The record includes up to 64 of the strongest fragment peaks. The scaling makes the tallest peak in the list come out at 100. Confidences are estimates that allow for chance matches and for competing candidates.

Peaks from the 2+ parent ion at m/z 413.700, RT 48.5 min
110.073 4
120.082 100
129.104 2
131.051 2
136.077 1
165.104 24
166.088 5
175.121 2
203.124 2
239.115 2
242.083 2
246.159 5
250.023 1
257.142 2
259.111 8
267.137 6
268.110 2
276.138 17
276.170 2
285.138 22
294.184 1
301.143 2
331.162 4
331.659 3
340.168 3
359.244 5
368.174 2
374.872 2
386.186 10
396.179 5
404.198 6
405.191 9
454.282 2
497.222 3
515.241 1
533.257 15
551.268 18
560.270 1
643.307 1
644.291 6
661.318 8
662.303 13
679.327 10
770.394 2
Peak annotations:
166.088,y1
267.137,y2
404.198,y3
551.268,y4
679.327,y5
340.168,y5^2
276.138,b2
560.270,b4
661.318,b5
331.162,b5^2
386.186,y3-H2O
533.257,y4-H2O
662.303,y5-NH3
259.111,b2-NH3
643.307,b5-H2O
644.291,b5-NH3
405.191,precursor-NH3^2
239.115,internal HT
257.142,internal FH-CO
285.138,internal FH
110.073,immonium H
120.082,immonium F
Sequences that fit:
1) FQFHTF [98%]
Formula: C42H51N9O9; Share of listed intensity explained: 78%

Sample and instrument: Species sampled: Homo sapiens. Dissociation method: HCD.